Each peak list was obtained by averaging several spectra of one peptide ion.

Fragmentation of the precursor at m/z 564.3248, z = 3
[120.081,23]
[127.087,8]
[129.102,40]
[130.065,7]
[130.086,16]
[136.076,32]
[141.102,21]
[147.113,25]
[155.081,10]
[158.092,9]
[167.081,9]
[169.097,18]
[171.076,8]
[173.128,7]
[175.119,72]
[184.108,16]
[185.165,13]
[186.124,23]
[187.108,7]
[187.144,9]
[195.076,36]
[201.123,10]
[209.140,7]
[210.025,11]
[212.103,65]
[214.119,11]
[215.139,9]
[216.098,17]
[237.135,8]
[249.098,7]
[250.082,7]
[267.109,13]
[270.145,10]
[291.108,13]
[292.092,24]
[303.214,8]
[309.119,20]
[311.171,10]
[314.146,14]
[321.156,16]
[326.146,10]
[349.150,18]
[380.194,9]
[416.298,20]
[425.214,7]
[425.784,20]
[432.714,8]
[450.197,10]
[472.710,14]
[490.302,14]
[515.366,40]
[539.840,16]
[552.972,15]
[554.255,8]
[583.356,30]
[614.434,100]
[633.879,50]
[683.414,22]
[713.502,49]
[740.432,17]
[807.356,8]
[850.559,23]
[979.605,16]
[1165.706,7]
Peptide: NPNVTSVEHVVVLKR (confident)
Formula: C74H127N23O22
Calculated mass: 1689.9526 Da
Matched intensity: 65%
Residues the ladder does not order: N1-P2
Fragment assignments: {"158.092": "y1-NH3", "169.097": "int(SV-H2O)", "173.128": "int(VT-CO)", "175.119": "y1", "184.108": "a2", "186.124": "int(NV-CO)", "187.108": "int(SV)", "195.076": "b2-NH3", "201.123": "int(VT)", "209.140": "int(HV-CO)", "212.103": "b2", "214.119": "int(NV)", "237.135": "int(HV)", "249.098": "int(EH-H2O)", "267.109": "int(EH)", "303.214": "y2", "309.119": "b3-NH3", "311.171": "int(PNV)", "326.146": "b3", "416.298": "y3", "425.214": "b4", "425.784": "y7^2", "490.302": "y8^2", "515.366": "y4", "539.840": "y9^2", "583.356": "y10^2", "614.434": "y5", "633.879": "y11^2", "683.414": "y12^2", "713.502": "y6", "740.432": "y13^2", "850.559": "y7", "979.605": "y8", "1165.706": "y10"}

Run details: The sample was taken from Escherichia coli. The fragmentation method was HCD.